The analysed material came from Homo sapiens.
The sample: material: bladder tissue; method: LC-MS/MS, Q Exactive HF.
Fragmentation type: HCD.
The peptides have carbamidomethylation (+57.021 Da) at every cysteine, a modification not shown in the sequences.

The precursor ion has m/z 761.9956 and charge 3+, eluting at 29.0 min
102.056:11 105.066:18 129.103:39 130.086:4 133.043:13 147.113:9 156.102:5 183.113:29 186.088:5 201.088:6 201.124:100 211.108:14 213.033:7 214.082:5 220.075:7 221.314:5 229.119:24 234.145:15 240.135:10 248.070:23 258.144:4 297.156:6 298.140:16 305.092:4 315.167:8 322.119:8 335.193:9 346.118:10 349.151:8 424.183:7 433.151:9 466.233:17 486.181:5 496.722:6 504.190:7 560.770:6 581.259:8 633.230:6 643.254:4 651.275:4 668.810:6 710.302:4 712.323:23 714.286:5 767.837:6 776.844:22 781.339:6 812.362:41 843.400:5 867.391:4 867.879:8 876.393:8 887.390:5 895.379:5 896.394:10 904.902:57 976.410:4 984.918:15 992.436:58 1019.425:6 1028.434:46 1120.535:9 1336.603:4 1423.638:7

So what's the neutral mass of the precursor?
2282.965 Da, found by subtracting 1.00728 from the m/z and multiplying the difference by 3.

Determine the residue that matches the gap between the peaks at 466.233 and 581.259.
A difference of 115.026 is observed; it matches aspartate (D), residue mass 115.027.

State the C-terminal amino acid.
That is lysine (K).

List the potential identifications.
EVSCGQAESSEKPNAEDMTSK (99%)

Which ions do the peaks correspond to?
147.113 = y1; 234.145 = y2; 335.193 = y3; 466.233 = y4; 581.259 = y5; 710.302 = y6; 781.339 = y7; 895.379 = y8; 992.436 = y9; 496.722 = y9++; 1120.535 = y10; 560.770 = y10++; 1336.603 = y12; 668.810 = y12++; 1423.638 = y13; 712.323 = y13++; 776.844 = y14++; 812.362 = y15++; 876.393 = y16++; 904.902 = y17++; 984.918 = y18++; 1028.434 = y19++; 229.119 = b2; 129.103 = y1-H2O; 130.086 = y1-NH3; 767.837 = y14-H2O++; 867.391 = y16-H2O++; 867.879 = y16-NH3++; 896.394 = y17-NH3++; 976.410 = y18-NH3++; 1019.425 = y19-H2O++; 211.108 = b2-H2O; 298.140 = b3-H2O; 643.254 = b6-H2O; 714.286 = b7-H2O; 102.056 = a1; 201.124 = a2; 186.088 = internal GQ; 201.088 = internal AE; 220.075 = internal SC-CO; 240.135 = internal EK-H2O; 248.070 = internal SC; 258.144 = internal EK; 305.092 = internal SCG; 346.118 = internal CGQ; 433.151 = internal SCGQ; 133.043 = imm(C(cam))